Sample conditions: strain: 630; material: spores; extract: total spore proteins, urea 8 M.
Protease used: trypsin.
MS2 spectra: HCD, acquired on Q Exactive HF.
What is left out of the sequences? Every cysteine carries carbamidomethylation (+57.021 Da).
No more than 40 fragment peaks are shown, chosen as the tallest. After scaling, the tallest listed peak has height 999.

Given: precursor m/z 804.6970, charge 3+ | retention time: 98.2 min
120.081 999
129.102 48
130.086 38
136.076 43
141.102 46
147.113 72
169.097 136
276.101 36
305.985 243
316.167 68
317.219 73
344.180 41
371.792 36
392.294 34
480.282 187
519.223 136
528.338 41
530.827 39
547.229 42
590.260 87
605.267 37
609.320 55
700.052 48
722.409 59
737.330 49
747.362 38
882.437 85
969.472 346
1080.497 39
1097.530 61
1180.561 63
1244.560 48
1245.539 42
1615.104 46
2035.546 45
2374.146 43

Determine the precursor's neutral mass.
Result 2411.069 Da; calc: (m/z − 1.00728) × 3.

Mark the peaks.
147.113 = y1, 317.219 = y3, 480.282 = y4, 609.320 = y5, 722.409 = y6, 882.437 = y7, 969.472 = y8, 1097.530 = y9, 1244.560 = y10, 519.223 = b4, 590.260 = b5, 737.330 = b6, 129.102 = y1-H2O, 130.086 = y1-NH3, 1080.497 = y9-NH3, 1180.561 = y10-CH4SO, 141.102 = internal PA-CO, 169.097 = internal PA, 276.101 = internal M[+15.9949]Q, 316.167 = internal FPA, 547.229 = internal PAFAC, 120.081 = immonium F, 136.076 = immonium Y

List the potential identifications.
- [-17.0265]-QYFPAFACSIM[+15.9949]QSCLEYGLK, 0.99

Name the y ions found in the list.
y1, y3, y4, y5, y6, y7, y8, y9 and y10.

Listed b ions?
b4, b5 and b6.